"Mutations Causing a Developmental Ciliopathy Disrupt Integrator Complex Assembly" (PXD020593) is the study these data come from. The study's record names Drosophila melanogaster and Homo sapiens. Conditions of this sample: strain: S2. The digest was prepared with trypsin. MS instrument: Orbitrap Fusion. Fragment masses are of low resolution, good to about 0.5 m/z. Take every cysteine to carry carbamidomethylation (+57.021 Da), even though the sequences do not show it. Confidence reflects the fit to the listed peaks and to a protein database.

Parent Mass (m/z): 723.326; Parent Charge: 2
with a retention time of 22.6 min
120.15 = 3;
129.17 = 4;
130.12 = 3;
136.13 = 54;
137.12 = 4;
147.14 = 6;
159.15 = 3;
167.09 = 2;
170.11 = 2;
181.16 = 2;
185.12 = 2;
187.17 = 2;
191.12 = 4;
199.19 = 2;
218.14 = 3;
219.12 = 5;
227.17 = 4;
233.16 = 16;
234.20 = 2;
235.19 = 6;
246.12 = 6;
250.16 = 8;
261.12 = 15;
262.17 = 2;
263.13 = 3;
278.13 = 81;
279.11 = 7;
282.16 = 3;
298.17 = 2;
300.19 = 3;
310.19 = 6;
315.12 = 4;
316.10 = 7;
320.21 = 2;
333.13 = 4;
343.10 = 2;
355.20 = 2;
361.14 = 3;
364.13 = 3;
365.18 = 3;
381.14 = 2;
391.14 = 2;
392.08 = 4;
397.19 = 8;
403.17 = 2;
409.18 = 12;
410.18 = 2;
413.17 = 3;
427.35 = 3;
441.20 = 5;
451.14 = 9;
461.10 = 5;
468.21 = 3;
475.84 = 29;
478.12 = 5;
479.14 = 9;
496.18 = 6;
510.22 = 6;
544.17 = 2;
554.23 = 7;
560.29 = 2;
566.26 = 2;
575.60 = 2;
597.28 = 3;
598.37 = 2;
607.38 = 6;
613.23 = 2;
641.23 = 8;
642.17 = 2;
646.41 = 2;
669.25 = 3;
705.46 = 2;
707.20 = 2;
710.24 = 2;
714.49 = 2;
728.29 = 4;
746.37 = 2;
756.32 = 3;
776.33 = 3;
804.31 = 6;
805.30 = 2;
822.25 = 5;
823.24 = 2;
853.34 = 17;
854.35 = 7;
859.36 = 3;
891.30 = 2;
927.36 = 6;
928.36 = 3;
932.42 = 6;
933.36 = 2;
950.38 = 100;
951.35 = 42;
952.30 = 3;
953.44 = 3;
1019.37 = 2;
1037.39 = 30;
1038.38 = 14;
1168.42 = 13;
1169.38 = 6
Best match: YNMSPPSDLMYK
How sure: almost certain
Competing matches: none in contention
Chemical formula: C64H96N14O20S2
Theoretical neutral mass: 1444.6367 Da
Matched intensity: 60%
Cleavages seen: 10 of 11
Residues the ladder does not order: Y1-N2
Peak identities: [(147.14, "y1"), (250.16, "a2"), (261.12, "b2-17"), (278.13, "b2"), (310.19, "y2"), (381.14, "a3"), (391.14, "b3-18"), (392.08, "b3-17"), (409.18, "b3"), (410.18, "b3 13C"), (441.20, "y3"), (468.21, "a4"), (475.84, "y8^2"), (478.12, "b4-18"), (479.14, "b4-17"), (496.18, "b4"), (554.23, "y4"), (669.25, "y5"), (756.32, "y6"), (853.34, "y7"), (854.35, "y7 13C"), (932.42, "y8-18"), (950.38, "y8"), (951.35, "y8 13C"), (1019.37, "y9-18"), (1037.39, "y9"), (1038.38, "y9 13C"), (1168.42, "y10"), (1169.38, "y10 13C")]